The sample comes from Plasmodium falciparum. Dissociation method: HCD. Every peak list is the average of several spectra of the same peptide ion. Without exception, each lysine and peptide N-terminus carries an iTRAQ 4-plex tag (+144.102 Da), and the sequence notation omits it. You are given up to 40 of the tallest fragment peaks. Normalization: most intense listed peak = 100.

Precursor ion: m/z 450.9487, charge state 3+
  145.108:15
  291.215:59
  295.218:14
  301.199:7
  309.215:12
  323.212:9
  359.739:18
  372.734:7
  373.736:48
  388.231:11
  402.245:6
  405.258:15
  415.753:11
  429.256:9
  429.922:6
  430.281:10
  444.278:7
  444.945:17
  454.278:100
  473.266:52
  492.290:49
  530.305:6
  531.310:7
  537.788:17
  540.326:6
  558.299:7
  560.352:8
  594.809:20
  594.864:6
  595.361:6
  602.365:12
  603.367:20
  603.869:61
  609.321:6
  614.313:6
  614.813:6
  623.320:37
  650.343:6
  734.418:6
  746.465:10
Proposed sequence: SKLELSNK - 0.99
PTMs: only the fixed ones | Elemental formula: C51[13C]9H107N14[15N]3O17 | Theoretical neutral mass: 1349.8244 Da | Order taken from the database: K2-L3
Matched peaks:
y1 291.22
y2 405.26
y3 492.29
y5 734.42
y7²⁺ 560.35
b3²⁺ 309.22
b4 746.47
b4²⁺ 373.74
b5²⁺ 430.28
y2-NH3 388.23
precursor-H2O³⁺ 444.95
whole tag 145.11